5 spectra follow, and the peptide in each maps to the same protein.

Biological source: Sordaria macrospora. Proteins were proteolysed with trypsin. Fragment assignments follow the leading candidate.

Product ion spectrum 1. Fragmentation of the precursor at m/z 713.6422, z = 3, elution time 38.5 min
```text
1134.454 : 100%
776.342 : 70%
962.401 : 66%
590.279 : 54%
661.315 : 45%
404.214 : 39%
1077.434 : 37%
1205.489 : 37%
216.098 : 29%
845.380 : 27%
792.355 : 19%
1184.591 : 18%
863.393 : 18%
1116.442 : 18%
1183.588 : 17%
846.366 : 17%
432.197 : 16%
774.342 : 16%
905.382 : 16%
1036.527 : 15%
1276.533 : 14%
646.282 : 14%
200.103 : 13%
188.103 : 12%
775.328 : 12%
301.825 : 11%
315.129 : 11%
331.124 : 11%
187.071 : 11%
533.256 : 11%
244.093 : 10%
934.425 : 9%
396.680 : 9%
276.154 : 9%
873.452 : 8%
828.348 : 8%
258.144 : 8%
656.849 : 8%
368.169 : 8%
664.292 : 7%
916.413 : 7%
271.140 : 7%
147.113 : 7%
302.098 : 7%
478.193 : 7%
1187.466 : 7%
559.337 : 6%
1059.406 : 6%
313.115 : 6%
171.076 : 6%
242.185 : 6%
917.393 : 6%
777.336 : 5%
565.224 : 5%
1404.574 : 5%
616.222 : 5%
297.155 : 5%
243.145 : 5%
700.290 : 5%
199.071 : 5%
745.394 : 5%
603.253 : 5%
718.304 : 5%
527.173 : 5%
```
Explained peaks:
  147.11 y1+
  187.07 GE internal
  188.10 a2+
  199.07 b2-NH3+
  200.10 AGA internal
  216.10 b2+
  244.09 AGD internal
  258.14 y2-H2O+
  271.14 AGAA internal
  276.15 y2+
  302.10 DGE internal
  313.12 b3-H2O+
  315.13 AAGD internal
  331.12 b3+
  404.21 y4+
  478.19 b4+
  533.26 y5+
  565.22 b5+
  590.28 y6+
  603.25 y13++
  646.28 b6-H2O+
  661.32 y7+
  664.29 b6+
  718.30 b7-NH3+
  774.34 b8-H2O+
  775.33 b8-NH3+
  776.34 y8+
  792.36 b8+
  845.38 b9-H2O+
  846.37 b9-NH3+
  863.39 b9+
  905.38 y9+
  916.41 b10-H2O+
  917.39 b10-NH3+
  934.43 b10+
  962.40 y10+
  1077.43 y11+
  1116.44 y12-H2O+
  1134.45 y12+
  1205.49 y13+
  1276.53 y14+
  1404.57 y16+
Rank 1: NTDFSVAGAAAGDGEDAGEGAEK
How sure: 0.99

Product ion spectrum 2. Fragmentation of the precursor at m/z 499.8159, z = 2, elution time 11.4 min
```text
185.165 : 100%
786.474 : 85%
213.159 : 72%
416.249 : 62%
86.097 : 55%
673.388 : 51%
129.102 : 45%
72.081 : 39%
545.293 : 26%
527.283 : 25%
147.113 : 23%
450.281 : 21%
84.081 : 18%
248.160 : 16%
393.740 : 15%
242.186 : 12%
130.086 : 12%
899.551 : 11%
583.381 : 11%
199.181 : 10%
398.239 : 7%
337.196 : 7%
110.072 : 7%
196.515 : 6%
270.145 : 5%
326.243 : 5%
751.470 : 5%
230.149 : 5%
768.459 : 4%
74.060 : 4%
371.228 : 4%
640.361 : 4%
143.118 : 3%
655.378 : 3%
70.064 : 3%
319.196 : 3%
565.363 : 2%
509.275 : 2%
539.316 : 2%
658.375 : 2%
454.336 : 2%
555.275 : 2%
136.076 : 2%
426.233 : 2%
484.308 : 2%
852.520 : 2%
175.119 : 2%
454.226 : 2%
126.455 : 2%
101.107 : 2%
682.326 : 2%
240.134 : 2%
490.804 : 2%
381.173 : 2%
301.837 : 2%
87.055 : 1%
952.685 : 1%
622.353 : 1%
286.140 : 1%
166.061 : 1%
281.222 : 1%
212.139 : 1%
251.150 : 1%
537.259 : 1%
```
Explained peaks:
  70.06 immonium P
  72.08 immonium V
  74.06 immonium T
  84.08 immonium K-NH3
  86.10 immonium L/I
  101.11 immonium K
  129.10 y1-H2O+
  130.09 y1-NH3+
  147.11 y1+
  185.17 a2+
  213.16 b2+
  230.15 y2-H2O+
  242.19 LK internal
  248.16 y2+
  270.15 PAT internal
  319.20 y3+
  326.24 b3+
  337.20 y6++
  371.23 LKE internal
  393.74 y7++
  398.24 y4-H2O+
  416.25 y4+
  426.23 KEPA internal
  450.28 y8++
  454.34 b4+
  527.28 y5-H2O+
  545.29 y5+
  583.38 b5+
  655.38 y6-H2O+
  673.39 y6+
  751.47 b7+
  768.46 y7-H2O+
  786.47 y7+
  852.52 b8+
  899.55 y8+
Rank 1: VLLKEPATK
How sure: 0.99

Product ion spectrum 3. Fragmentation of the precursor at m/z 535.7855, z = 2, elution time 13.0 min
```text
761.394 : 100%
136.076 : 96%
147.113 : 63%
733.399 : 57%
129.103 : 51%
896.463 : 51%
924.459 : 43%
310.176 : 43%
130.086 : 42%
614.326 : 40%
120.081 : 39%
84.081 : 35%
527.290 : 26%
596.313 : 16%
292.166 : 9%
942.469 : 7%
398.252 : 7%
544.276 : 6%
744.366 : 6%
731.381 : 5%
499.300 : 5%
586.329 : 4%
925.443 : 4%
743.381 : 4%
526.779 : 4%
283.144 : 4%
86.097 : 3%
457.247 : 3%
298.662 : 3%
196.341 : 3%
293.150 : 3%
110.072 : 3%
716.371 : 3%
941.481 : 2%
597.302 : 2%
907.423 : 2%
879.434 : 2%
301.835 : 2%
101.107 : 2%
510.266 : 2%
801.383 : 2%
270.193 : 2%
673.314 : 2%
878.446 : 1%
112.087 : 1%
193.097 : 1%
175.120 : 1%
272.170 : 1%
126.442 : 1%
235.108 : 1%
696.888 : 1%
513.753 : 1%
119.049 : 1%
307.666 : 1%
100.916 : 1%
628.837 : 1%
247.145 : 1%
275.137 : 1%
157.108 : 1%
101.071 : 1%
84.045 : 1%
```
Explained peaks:
  84.05 immonium E-H2O
  84.08 immonium K-NH3
  86.10 immonium L/I
  101.07 immonium Q
  101.11 immonium K
  112.09 immonium R-NH3
  120.08 immonium F
  129.10 y1-H2O+
  130.09 y1-NH3+
  136.08 immonium Y
  147.11 y1+
  235.11 SF internal
  270.19 b2+
  292.17 y2-H2O+
  293.15 y2-NH3+
  298.66 b5-H2O++
  307.67 b5++
  310.18 y2+
  398.25 b3+
  457.25 y3+
  499.30 a4+
  510.27 b4-NH3+
  526.78 precursor-H2O++
  527.29 b4+
  544.28 y4+
  586.33 a5+
  596.31 b5-H2O+
  597.30 b5-NH3+
  614.33 b5+
  673.31 y5+
  733.40 a6+
  743.38 b6-H2O+
  744.37 b6-NH3+
  761.39 b6+
  801.38 y6+
  896.46 a7+
  907.42 b7-NH3+
  924.46 b7+
Rank 1: RLQESFYK
How sure: 0.99

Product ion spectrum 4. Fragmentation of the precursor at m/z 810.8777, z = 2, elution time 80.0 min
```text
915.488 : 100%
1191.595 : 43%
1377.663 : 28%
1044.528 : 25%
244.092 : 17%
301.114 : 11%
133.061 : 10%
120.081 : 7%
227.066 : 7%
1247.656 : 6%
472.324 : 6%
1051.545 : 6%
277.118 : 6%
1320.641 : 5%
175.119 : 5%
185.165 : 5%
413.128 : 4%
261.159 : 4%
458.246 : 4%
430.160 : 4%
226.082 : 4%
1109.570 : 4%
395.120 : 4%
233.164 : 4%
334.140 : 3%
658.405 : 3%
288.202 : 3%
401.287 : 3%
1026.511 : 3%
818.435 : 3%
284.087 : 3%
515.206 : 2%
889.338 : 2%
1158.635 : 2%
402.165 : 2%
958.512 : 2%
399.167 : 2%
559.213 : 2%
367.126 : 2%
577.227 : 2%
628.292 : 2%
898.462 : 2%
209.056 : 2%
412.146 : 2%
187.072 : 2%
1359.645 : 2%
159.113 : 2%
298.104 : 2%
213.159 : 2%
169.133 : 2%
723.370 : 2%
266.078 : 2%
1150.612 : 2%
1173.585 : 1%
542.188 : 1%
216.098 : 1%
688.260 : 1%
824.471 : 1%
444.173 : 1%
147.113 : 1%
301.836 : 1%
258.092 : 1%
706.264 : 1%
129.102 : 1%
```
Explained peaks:
  120.08 immonium F
  175.12 y1+
  187.07 GE internal
  216.10 a2+
  226.08 b2-H2O+
  227.07 b2-NH3+
  244.09 b2+
  258.09 PC[+57.0215] internal
  277.12 EF internal
  284.09 b3-NH3+
  288.20 y2+
  301.11 b3+
  334.14 GEF internal
  401.29 y3+
  412.15 b4-H2O+
  413.13 b4-NH3+
  430.16 b4+
  444.17 PC[+57.0215]W internal
  458.25 y7++
  472.32 y4+
  515.21 PC[+57.0215]WA internal
  559.21 b5-H2O+
  577.23 b5+
  628.29 PC[+57.0215]WAL internal
  658.41 y5+
  688.26 b6-H2O+
  706.26 b6+
  818.44 y6+
  898.46 y7-NH3+
  915.49 y7+
  1026.51 y8-H2O+
  1044.53 y8+
  1173.59 y9-H2O+
  1191.60 y9+
  1320.64 y10+
  1359.65 y11-H2O+
  1377.66 y11+
Rank 1: DQGEFEPC[+57.0215]WALLR
How sure: 0.99

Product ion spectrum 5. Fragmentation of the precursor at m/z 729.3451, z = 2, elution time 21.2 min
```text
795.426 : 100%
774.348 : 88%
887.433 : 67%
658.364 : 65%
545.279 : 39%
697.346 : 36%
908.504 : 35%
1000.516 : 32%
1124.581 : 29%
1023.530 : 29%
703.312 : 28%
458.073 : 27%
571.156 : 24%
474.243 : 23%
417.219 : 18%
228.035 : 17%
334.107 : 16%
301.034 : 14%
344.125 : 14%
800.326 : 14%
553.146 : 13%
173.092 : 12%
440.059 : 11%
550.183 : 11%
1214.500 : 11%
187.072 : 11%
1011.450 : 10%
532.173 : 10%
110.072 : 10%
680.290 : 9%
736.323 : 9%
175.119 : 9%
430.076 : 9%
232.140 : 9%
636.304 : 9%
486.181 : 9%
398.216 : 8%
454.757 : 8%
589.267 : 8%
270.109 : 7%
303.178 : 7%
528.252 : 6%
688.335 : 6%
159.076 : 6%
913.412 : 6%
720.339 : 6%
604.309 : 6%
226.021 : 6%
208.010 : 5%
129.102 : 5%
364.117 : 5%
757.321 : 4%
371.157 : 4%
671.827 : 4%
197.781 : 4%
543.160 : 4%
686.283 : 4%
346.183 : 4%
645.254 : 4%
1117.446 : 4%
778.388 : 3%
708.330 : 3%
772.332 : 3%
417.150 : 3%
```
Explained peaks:
  110.07 immonium H
  159.08 a2+
  175.12 y1+
  187.07 b2+
  232.14 y2+
  270.11 b3-CH4SO+
  303.18 y3+
  334.11 b3+
  364.12 M[+15.9949]TD internal
  371.16 b4-CH4SO+
  398.22 y7++
  417.15 b4-H2O+
  417.22 y4+
  454.76 y8++
  486.18 b5-CH4SO+
  528.25 y5-NH3+
  532.17 b5-H2O+
  545.28 y5+
  550.18 b5+
  604.31 y11-CH4SO++
  636.30 y11++
  645.25 b6-H2O+
  658.36 y6+
  671.83 y12++
  697.35 precursor-CH4SO++
  720.34 precursor-H2O++
  736.32 b7-CH4SO+
  772.33 a7+
  778.39 y7-NH3+
  795.43 y7+
  800.33 b7+
  908.50 y8+
  913.41 b8+
  1023.53 y9+
  1124.58 y10+
Rank 1: DAM[+15.9949]TDIHLQNAGR
How sure: 0.99

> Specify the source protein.
Cullin family profile domain-containing protein (SMACR_05971, A0A8S8ZT07).

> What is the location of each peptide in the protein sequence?
DQGEFEPCWALLR (19-31), DAMTDIHLQNAGR (32-44), NTDFSVAGAAAGDGEDAGEGAEK (367-389), RLQESFYK (607-614), VLLKEPATK (712-720).

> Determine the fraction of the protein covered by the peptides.
66 of the 838 residues, or 8%.